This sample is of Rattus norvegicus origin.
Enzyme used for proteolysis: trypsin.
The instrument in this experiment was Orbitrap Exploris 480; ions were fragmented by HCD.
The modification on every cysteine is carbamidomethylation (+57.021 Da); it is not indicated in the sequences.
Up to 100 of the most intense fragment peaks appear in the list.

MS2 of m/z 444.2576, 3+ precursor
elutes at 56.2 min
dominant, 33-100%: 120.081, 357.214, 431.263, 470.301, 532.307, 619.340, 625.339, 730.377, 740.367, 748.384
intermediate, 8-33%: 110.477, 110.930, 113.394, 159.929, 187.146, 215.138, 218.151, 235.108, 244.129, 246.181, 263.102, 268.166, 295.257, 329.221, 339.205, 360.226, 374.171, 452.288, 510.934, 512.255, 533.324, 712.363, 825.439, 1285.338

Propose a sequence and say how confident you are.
{"LTAALLESTANVK": 0.99}

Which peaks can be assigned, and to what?
246.181 -> y2 | 360.226 -> y3 | 431.263 -> y4 | 532.307 -> y5 | 619.340 -> y6 | 748.384 -> y7 | 215.138 -> b2 | 357.214 -> b4 | 470.301 -> b5 | 730.377 -> y7-H2O | 268.166 -> b3-H2O | 339.205 -> b4-H2O | 452.288 -> b5-H2O | 187.146 -> a2 | 329.221 -> a4 | 244.129 -> int(TAA)

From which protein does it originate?
Homer protein homolog 1 (Homer1, Q9Z214), residues 209 to 221.